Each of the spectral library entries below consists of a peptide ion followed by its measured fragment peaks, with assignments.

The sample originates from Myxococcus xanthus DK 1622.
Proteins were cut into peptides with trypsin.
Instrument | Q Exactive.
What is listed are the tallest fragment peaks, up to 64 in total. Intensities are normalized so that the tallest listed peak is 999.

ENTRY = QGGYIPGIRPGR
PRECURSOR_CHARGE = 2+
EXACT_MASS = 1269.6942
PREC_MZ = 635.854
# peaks
101.071 (I=71) a1;
112.087 (I=42) Imm-R-NH3;
120.081 (I=18);
129.102 (I=47);
136.076 (I=166) Imm-Y;
157.109 (I=15) y1-H2O;
157.134 (I=20);
158.093 (I=40) a2;
168.077 (I=38) b2-H2O;
175.119 (I=155) y1;
186.088 (I=69) b2;
187.145 (I=16);
193.097 (I=19);
201.087 (I=36);
207.114 (I=18);
243.110 (I=114) b3;
278.115 (I=47) int(GGY);
300.181 (I=17);
304.154 (I=38);
312.164 (I=15) y3-NH3;
316.095 (I=53);
329.193 (I=145) y3;
332.128 (I=19);
360.167 (I=43);
361.151 (I=173);
368.217 (I=56) y7-NH3²⁺;
376.730 (I=184) y7²⁺;
378.177 (I=107) a4;
387.134 (I=19);
388.161 (I=60) b4-H2O;
389.146 (I=93) b4-NH3;
391.199 (I=29) int(GGYI);
400.230 (I=16);
403.165 (I=20);
406.172 (I=195) b4;
433.272 (I=20) y8²⁺;
474.236 (I=58);
491.262 (I=38) a5;
501.246 (I=42) b5-H2O;
519.253 (I=22) b5;
543.313 (I=54) y10²⁺;
548.800 (I=19) b11²⁺;
571.823 (I=49) y11²⁺;
596.353 (I=148);
617.274 (I=16);
618.341 (I=106);
618.827 (I=16);
626.848 (I=446) precursor-H2O²⁺;
627.343 (I=999) precursor-NH3²⁺;
692.422 (I=72);
703.367 (I=22);
709.443 (I=17);
710.430 (I=55);
723.375 (I=17);
734.443 (I=19);
735.427 (I=319) y7-NH3;
752.451 (I=353) y7;
794.417 (I=53);
860.432 (I=16);
865.539 (I=16) y8;
936.495 (I=16);
942.517 (I=47) b9;
1096.591 (I=22) b11;
1114.595 (I=20)
END
Chance of being right: 0.99

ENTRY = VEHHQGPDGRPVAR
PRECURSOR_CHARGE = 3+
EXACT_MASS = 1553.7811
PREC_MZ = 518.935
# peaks
110.072 (I=457) Imm-H;
112.087 (I=17) Imm-R-NH3;
129.102 (I=12);
138.066 (I=14);
149.045 (I=87);
155.093 (I=18);
156.077 (I=12);
167.042 (I=13);
167.055 (I=309);
175.119 (I=115) y1;
197.103 (I=50);
201.123 (I=92) a2;
214.129 (I=18) int(GR);
221.104 (I=14);
221.643 (I=42) y4²⁺;
223.064 (I=51);
225.042 (I=35);
229.118 (I=17) b2;
239.094 (I=76);
247.131 (I=16) int(HH-CO);
249.098 (I=39) int(EH-H2O);
258.098 (I=62);
266.125 (I=88) int(HQ);
267.108 (I=78) int(EH);
275.125 (I=105) int(HH);
281.052 (I=52);
295.103 (I=15);
299.062 (I=999);
328.204 (I=772) y6²⁺;
344.976 (I=147);
348.165 (I=47) b3-H2O;
359.028 (I=138);
366.177 (I=164) b3;
385.174 (I=29);
385.717 (I=12) y7²⁺;
386.159 (I=18);
397.211 (I=42) y11³⁺;
403.185 (I=17) int(HHQ);
415.037 (I=220);
434.245 (I=33) y8²⁺;
442.278 (I=161) y4;
442.898 (I=118) y12³⁺;
462.754 (I=196) y9²⁺;
475.241 (I=69) a4;
479.908 (I=15);
499.302 (I=15);
503.236 (I=45) b4;
526.784 (I=222) y10²⁺;
535.225 (I=80);
577.793 (I=15);
586.305 (I=12) y11-H2O²⁺;
586.802 (I=42) y11-NH3²⁺;
595.313 (I=355) y11²⁺;
631.294 (I=33) b5;
637.247 (I=11);
638.374 (I=15) y6-NH3;
655.401 (I=50) y6;
663.841 (I=70) y12²⁺;
664.344 (I=77) y12²⁺+i;
672.279 (I=57);
753.409 (I=10);
900.400 (I=58) b8;
906.489 (I=12) y9-H2O;
907.473 (I=17) y9-NH3
END
Chance of being right: 0.99

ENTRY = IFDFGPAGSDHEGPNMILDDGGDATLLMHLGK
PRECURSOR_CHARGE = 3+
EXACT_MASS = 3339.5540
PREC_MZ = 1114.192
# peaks
233.165 (I=725) a2;
235.107 (I=94) int(FD-CO);
251.151 (I=108) int(HL);
261.160 (I=419) b2;
263.103 (I=176) int(FD);
317.219 (I=218) y3;
320.125 (I=179) int(DFG);
376.187 (I=999) b3;
382.190 (I=96) int(LMH);
433.209 (I=127);
454.278 (I=524) y4;
467.193 (I=168) int(FDFG);
495.262 (I=215);
547.221 (I=102);
552.285 (I=108) a5;
580.278 (I=180) b5;
585.319 (I=444) y5;
694.277 (I=99);
698.402 (I=262) y6;
706.785 (I=99);
751.302 (I=116);
763.325 (I=96);
771.333 (I=150) b15²⁺;
780.317 (I=92);
811.483 (I=240) y7;
828.349 (I=98) b16-NH3²⁺;
836.855 (I=239) b16²⁺;
912.528 (I=218) y8;
983.575 (I=336) y9;
1019.419 (I=87);
1098.594 (I=118) y10;
1123.511 (I=92);
1150.469 (I=95);
1155.616 (I=164) y11;
1167.537 (I=87);
1206.521 (I=113) b24-NH3²⁺;
1212.637 (I=544) y12;
1214.637 (I=94);
1239.564 (I=121);
1263.538 (I=98);
1273.562 (I=91) b12;
1293.635 (I=134);
1297.102 (I=99) y25²⁺;
1298.563 (I=96);
1327.673 (I=454) y13;
1330.597 (I=96);
1352.649 (I=108);
1364.662 (I=119);
1381.157 (I=195) y27²⁺;
1381.652 (I=372) y27²⁺+i;
1409.665 (I=289) y28²⁺;
1442.697 (I=706) y14;
1483.189 (I=91) y29²⁺;
1486.763 (I=153);
1527.715 (I=153);
1537.783 (I=128) y15-H2O;
1540.722 (I=111) y30²⁺;
1541.204 (I=278);
1541.667 (I=256) b15;
1555.781 (I=682) y15;
1606.692 (I=89);
1668.862 (I=138) y16;
1672.715 (I=120) b16;
1785.800 (I=126) b17
END
Chance of being right: 0.99

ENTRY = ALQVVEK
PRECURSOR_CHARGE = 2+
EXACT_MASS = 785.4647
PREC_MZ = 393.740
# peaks
60.045 (I=60);
70.066 (I=147);
72.082 (I=406) Imm-V;
84.045 (I=74) Imm-E-H2O;
84.081 (I=46) Imm-K-NH3;
86.097 (I=999) Imm-L/I;
88.040 (I=21);
101.072 (I=219) Imm-Q;
102.056 (I=43) Imm-E;
110.072 (I=41);
112.087 (I=21);
120.081 (I=42);
129.102 (I=97) y1-H2O;
130.086 (I=42) y1-NH3;
131.118 (I=22);
136.076 (I=136);
143.118 (I=21);
147.113 (I=158) y1;
154.097 (I=51);
155.082 (I=35);
157.134 (I=811) a2;
159.113 (I=37);
171.149 (I=30) int(VV-CO);
172.108 (I=20);
175.119 (I=137);
182.093 (I=33);
183.113 (I=38);
185.129 (I=174) b2;
199.144 (I=39) int(VV);
200.139 (I=45) int(QV-CO);
201.124 (I=60) int(VE-CO);
203.121 (I=116);
207.113 (I=22);
210.124 (I=31);
222.614 (I=66);
228.134 (I=64) int(QV);
229.117 (I=64) int(VE);
231.116 (I=39);
232.141 (I=84);
240.134 (I=29);
242.150 (I=38) int(LQ);
246.156 (I=27);
258.144 (I=112) y2-H2O;
276.155 (I=135) y2;
292.674 (I=63) y5-H2O²⁺;
309.193 (I=29);
310.178 (I=21);
313.187 (I=34) b3;
327.205 (I=33) int(QVV);
347.168 (I=35);
359.240 (I=45);
366.178 (I=32);
375.224 (I=143) y3;
384.722 (I=91);
438.234 (I=20);
444.218 (I=43);
456.243 (I=30) int(QVVE);
474.295 (I=106) y4;
488.283 (I=74);
557.302 (I=49);
584.343 (I=61) y5-H2O;
585.325 (I=148) y5-NH3;
587.350 (I=56);
602.353 (I=131) y5
END
Chance of being right: 0.99

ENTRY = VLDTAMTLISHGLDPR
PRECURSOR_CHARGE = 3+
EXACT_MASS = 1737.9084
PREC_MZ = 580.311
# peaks
120.081 (I=225);
129.102 (I=180);
136.076 (I=40);
157.097 (I=29);
169.133 (I=35);
175.119 (I=158) y1;
183.149 (I=23);
185.165 (I=316) a2;
197.128 (I=36) int(TL-H2O);
199.072 (I=32) int(DT-H2O);
199.181 (I=25) int(LI-CO);
201.124 (I=24) int(IS);
211.144 (I=22);
213.160 (I=99) b2;
215.139 (I=47) int(TL);
217.082 (I=21) int(DT);
217.135 (I=32);
227.175 (I=19) int(LI);
229.118 (I=43) int(LD);
235.121 (I=29);
243.133 (I=41);
245.128 (I=20);
254.163 (I=22) y2-H2O;
255.145 (I=33) y2-NH3;
270.109 (I=49) int(DTA-H2O);
272.171 (I=999) y2;
286.141 (I=47) int(GLD);
288.118 (I=31) int(DTA);
303.212 (I=25);
304.132 (I=19) int(TAM);
328.189 (I=25) b3;
415.238 (I=68);
423.197 (I=41) int(HGLD);
463.190 (I=28);
510.230 (I=65);
520.208 (I=21);
548.300 (I=34);
557.304 (I=25) y5;
589.302 (I=87);
615.281 (I=28);
623.312 (I=33);
644.335 (I=24);
654.822 (I=37);
694.363 (I=20) y6;
731.367 (I=19);
732.411 (I=20);
736.398 (I=20);
774.947 (I=26);
775.451 (I=31);
781.396 (I=59) y7;
794.423 (I=19);
802.407 (I=21);
829.467 (I=154);
837.445 (I=31);
894.472 (I=38) y8;
968.482 (I=31);
998.548 (I=18);
1007.565 (I=19) y9;
1039.522 (I=26);
1108.611 (I=26) y10;
1140.572 (I=30);
1237.586 (I=19);
1255.600 (I=84);
1368.678 (I=21)
END
Chance of being right: 0.99